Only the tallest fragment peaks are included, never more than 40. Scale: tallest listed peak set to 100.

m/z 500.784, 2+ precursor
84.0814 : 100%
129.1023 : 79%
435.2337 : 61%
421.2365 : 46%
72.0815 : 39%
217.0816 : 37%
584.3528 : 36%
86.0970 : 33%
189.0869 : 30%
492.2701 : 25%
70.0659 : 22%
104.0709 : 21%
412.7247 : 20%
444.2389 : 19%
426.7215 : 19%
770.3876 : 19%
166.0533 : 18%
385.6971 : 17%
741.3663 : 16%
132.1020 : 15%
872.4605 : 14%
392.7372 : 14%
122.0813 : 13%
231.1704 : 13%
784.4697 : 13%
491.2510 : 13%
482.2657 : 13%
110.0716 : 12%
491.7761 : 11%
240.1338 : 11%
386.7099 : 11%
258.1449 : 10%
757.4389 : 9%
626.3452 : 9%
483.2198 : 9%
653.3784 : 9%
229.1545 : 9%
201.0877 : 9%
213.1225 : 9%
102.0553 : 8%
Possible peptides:
1. KDFKNHVI 99%
Modifications: none | Calculated mass: 999.5502 Da | Backbone bonds with an ion: 5 of 7 | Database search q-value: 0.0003 | Order taken from the database: F3-K4, N5-H6
What each peak is: 72.0815 immonium V | 84.0814 immonium K-NH3 | 86.0970 immonium L/I | 110.0716 immonium H | 132.1020 y1 | 231.1704 y2 | 385.6971 b6++ | 426.7215 b7-NH3++ | 435.2337 b7++ | 482.2657 y4 | 491.7761 precursor-H2O++ | 492.2701 precursor-NH3++ | 757.4389 y6 | 770.3876 b6 | 872.4605 y7

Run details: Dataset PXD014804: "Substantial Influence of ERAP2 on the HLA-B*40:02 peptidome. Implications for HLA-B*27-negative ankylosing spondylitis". The sample material stems from Homo sapiens. Sample conditions: strain: HMy2.C1R transfected with HLA-B*40:02; material: B lymphoblastoid cells; extract: HLA class I-bound peptides (W6/32 immunoaffinity, acid elution). The analysis was done without digesting the sample with a protease. Acquired on Q Exactive with HCD.